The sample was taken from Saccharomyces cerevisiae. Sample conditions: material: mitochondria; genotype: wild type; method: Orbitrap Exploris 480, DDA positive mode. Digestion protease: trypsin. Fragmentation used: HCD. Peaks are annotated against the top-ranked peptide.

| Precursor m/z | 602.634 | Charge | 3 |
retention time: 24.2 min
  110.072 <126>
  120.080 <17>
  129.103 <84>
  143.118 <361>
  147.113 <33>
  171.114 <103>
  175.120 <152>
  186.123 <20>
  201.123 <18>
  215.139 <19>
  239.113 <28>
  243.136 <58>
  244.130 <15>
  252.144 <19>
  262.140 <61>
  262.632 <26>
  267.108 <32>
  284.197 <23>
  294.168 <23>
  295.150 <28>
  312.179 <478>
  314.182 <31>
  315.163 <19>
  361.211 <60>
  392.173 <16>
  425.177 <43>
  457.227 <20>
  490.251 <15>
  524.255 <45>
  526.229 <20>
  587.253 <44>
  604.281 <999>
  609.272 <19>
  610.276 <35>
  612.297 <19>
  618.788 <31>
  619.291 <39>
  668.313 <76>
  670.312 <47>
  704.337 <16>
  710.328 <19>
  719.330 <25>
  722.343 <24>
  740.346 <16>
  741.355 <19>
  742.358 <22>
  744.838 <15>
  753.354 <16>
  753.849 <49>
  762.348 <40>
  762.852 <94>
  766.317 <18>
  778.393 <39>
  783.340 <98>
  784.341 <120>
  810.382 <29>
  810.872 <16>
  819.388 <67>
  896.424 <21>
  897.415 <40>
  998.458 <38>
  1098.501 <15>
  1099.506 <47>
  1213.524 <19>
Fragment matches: 175.12 (y1); 312.18 (y2); 524.26 (y4); 262.63 (y4 2+); 668.31 (y6); 783.34 (y7); 392.17 (y7 2+); 896.42 (y8); 171.11 (b2); 284.20 (b3); 294.17 (y2-H2O); 295.15 (y2-NH3); 766.32 (y7-NH3); 143.12 (a2); 425.18 (int SAEH); 110.07 (immonium H)
Candidate: GLLSAEHTTLN(+0.98)GSPDHR - high, 99%
Elemental formula: C75H120N24O28
Theoretical neutral mass: 1804.8704 Da
Cleavages seen: 8 of 16
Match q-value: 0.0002
Source protein: Cysteine desulfurase, mitochondrial (NFS1, P25374)
Protein's organism: Saccharomyces cerevisiae
Residues whose order the peaks leave open: G1-L2, S4-T9, G12-S13, P14-D15